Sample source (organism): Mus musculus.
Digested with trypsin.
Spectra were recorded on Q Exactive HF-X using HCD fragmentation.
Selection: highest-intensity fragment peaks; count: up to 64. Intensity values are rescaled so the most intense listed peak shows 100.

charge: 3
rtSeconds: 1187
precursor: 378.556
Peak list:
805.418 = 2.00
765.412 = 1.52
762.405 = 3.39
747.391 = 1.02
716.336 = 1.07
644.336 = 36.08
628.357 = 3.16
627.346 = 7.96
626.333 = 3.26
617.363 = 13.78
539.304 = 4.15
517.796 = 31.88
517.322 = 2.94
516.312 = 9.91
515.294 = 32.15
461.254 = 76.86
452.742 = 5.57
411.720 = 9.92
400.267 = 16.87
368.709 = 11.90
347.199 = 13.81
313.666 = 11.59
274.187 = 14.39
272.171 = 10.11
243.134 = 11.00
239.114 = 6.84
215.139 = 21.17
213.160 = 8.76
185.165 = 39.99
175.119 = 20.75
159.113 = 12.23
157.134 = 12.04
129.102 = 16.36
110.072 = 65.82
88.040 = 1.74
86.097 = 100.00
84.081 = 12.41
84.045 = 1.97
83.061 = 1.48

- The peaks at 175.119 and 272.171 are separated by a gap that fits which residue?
  The gap amounts to 97.052; the matching residue is proline (P) at residue mass 97.053.

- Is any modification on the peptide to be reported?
  No reportable modification.

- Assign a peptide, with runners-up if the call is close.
  #1 VIVEHARGPR [almost certain]

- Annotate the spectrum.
  175.119 is y1, 272.171 is y2, 347.199 is y6++, 411.720 is y7++, 461.254 is y8++, 517.796 is y9++, 213.160 is b2, 539.304 is y5-NH3, 452.742 is y8-NH3++, 185.165 is a2, 84.045 is imm E-H2O, 86.097 is imm L/I, 110.072 is imm H

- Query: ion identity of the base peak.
  The peak at m/z 86.097 is imm L/I: the immonium ion of leucine or isoleucine.

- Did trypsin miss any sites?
  1, on the C-terminal side of R7.

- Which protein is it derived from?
  Serine/arginine-rich splicing factor 4 (Srsf4, Q8VE97), residues 65 to 74 (not unique: other genes encoding it, 1).

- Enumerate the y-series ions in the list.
  y1, y2, y6, y7, y8 and y9.